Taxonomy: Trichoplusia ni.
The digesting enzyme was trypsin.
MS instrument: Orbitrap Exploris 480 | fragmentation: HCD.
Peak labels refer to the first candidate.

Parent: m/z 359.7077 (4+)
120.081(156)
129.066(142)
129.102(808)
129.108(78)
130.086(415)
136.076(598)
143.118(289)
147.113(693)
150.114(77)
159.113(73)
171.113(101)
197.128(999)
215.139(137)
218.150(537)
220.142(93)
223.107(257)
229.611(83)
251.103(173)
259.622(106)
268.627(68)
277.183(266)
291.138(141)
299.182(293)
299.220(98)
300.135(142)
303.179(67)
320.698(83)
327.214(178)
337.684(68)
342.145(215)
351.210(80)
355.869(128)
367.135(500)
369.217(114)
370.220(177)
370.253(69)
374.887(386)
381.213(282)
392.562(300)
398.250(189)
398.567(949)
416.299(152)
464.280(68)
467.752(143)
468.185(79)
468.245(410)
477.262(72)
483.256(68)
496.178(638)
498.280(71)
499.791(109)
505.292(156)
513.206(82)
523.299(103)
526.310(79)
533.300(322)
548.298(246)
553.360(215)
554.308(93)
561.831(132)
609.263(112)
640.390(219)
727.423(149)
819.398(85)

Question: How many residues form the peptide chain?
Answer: It has 13 residues.

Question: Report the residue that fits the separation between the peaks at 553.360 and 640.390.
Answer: Gap: 87.030 | Match: serine (S) | Residue mass: 87.032

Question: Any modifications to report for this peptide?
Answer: No modification to report.

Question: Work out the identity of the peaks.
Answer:
147.113	y1
416.299	y3
553.360	y4
277.183	y4^2+
640.390	y5
320.698	y5^2+
727.423	y6
526.310	y9^2+
351.210	y9^3+
561.831	y10^2+
374.887	y10^3+
398.567	y11^3+
129.102	y1-18
130.086	y1-17
523.299	b5-18
215.139	a2
299.182	internal AAR
370.220	internal AARA

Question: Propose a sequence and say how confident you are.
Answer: ELAARAPSSHRLK
Confidence in the match: 99%

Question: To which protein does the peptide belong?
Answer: Actin-like protein 6A isoform X1 (LOC113499955, A0A7E5W841), residues 382 to 394.